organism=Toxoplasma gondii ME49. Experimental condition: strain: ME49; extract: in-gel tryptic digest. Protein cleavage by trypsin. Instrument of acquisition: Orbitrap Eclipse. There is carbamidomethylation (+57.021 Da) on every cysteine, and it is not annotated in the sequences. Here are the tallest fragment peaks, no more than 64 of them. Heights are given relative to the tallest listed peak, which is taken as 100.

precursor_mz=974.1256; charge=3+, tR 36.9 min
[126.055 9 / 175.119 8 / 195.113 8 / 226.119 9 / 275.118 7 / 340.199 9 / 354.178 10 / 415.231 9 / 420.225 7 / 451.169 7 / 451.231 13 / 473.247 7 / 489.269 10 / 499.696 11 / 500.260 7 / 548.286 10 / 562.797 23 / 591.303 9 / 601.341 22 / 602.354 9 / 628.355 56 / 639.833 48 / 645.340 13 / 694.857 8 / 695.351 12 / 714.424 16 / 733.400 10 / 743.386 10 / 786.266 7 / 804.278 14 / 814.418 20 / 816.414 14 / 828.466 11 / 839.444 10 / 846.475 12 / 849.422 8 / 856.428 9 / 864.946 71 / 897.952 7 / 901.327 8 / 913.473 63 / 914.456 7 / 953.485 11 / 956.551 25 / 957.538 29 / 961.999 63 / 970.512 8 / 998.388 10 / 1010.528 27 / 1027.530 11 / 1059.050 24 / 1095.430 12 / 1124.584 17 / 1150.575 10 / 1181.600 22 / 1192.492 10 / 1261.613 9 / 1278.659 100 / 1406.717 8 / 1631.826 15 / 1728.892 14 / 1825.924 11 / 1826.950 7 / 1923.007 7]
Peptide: GGQSGPCCPPPPPPQQPGPGGVADGRPGGGK [99%]
PTMs: only the fixed ones
Molecular formula: C122H190N40O40S2
Theoretical neutral mass: 2919.3504 Da
Bonds covered: 16 of 30
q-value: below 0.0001
Protein match: RRM domain-containing protein (TGME49_206670, S8F8N1)
Protein positions: 477-507
Protein's organism: Toxoplasma gondii
Order not fixed by the main ion series: G1-C8, P14-Q15, G21-V22, G25-R26, P27-K31
Labelled peaks: y15 = 1278.659, y19(2+) = 864.946, y21(2+) = 961.999, y7 = 628.355, y15(2+) = 639.833, y22(2+) = 1010.528, y23(2+) = 1059.050, y13(2+) = 562.797, y14 = 1181.600, y9 = 814.418, y13 = 1124.584, y18 = 1631.826, b8 = 804.278, y19 = 1728.892, y18(2+) = 816.414, int PPQQ = 451.231, int PPPPQQ = 645.340, b11 = 1095.430, y16-17(2+) = 695.351, y11-17 = 953.485, y12 = 1027.530, y20 = 1825.924, b10 = 998.388, int PQQ = 354.178, b12 = 1192.492, int PPPQQ = 548.286, y8 = 743.386, y19-17(2+) = 856.428, y5 = 415.231, y14(2+) = 591.303, int PQ = 226.119, y11 = 970.512, b9 = 901.327, int PP = 195.113, y16-18(2+) = 694.857, y16 = 1406.717, int PPPQ = 420.225, b8-18 = 786.266, y21 = 1923.007